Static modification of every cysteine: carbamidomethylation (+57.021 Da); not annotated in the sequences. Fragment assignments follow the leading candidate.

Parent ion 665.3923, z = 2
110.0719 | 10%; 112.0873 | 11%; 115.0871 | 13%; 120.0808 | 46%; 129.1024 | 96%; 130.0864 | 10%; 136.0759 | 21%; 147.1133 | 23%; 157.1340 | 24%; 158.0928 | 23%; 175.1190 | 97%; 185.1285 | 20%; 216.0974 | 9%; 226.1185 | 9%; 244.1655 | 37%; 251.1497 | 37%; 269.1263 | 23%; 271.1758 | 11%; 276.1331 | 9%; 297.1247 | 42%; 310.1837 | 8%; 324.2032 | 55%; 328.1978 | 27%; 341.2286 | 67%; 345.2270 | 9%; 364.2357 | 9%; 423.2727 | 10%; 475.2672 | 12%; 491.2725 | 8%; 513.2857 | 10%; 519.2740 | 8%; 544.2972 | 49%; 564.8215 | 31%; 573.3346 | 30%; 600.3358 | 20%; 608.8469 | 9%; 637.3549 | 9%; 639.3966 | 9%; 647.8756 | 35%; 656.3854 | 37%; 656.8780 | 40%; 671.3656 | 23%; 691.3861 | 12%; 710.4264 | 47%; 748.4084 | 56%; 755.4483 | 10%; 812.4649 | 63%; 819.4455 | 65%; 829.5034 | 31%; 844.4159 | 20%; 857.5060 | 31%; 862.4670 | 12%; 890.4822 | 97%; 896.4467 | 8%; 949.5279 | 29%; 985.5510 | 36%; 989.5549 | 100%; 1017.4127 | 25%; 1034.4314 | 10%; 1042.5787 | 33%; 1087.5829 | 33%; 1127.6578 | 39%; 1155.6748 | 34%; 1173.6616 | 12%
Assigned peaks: y1 +R (175.1190); y3 +GL (345.2270); y6 +AFQ (691.3861); y7 +G (748.4084); y8 +A (819.4455); y9 +A (890.4822); y10 +V (989.5549); y11++ +R (573.3346); y12++ +A (608.8469); b2 +LA (185.1285); b3 +R (341.2286); b7 (639.3966); b8 +A (710.4264); b9 +F (857.5060); b10 +Q (985.5510); b11 +G (1042.5787); b12 +L (1155.6748); y1-NH3 (158.0928); y2-NH3 (271.1758); y3-NH3 (328.1978); y11-NH3++ (564.8215); y12-NH3++ (600.3358); b3-NH3 (324.2032); b4-NH3 (423.2727); b11-NH3++ (513.2857); a2 (157.1340); a9 (829.5034); precursor-H2O++ (656.3854); precursor-NH3++ (656.8780); internal FQ (276.1331); immonium R-NH3 (112.0873); immonium F (120.0808)
Proposed peptide: LARVAAGAFQGLR
Confidence in the match: almost certain, 99%
Alternative assignments: none
Modified residues: none | Calculated mass: 1328.7677 Da | Error: +1.8 ppm | Matched intensity: 60% | Protein match: Leucine-rich alpha-2-glycoprotein (LRG1, P02750) | Residues: 248-260 | Organism: Homo sapiens | Measured neutral mass: 1328.770 Da

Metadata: Taxon: Homo sapiens. Digestion enzyme: trypsin. Fragmentation type: HCD.